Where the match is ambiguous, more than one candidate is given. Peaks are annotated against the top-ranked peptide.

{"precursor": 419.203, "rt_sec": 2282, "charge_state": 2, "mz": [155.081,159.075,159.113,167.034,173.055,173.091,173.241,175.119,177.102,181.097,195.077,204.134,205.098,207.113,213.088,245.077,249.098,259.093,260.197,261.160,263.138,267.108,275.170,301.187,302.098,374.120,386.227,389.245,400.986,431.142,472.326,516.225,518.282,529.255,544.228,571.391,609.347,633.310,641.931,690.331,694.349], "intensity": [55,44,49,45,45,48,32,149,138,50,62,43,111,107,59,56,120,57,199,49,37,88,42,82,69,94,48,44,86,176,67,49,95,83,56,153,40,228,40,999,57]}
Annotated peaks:
- GD internal, 173.055
- a2+, 177.102
- b2+, 205.098
- DE internal, 245.077
- EE internal, 259.093
- y2+, 260.197
- GDE internal, 302.098
- DEE internal, 374.120
- GDEE internal, 431.142
- y4+, 518.282
- y5+, 633.310
- y6+, 690.331
Likeliest peptide: FGDEEIK
Estimated confidence: high, 99%
Modifications: none
Elemental formula: C37H56N8O14
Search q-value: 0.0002
From protein: Nicotinate phosphoribosyltransferase (aq_1056, O67155)
Protein positions: 61-67
Protein's organism: Aquifex aeolicus
Order not fixed by the main ion series: I6-K7

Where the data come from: Taxonomy: Aquifex aeolicus. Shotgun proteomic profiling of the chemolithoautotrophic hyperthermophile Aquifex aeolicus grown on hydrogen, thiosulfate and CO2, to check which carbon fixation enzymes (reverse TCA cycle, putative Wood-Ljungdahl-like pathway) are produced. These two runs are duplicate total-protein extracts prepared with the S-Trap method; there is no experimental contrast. Digestion enzyme: trypsin. Run on Q Exactive, fragmented with HCD.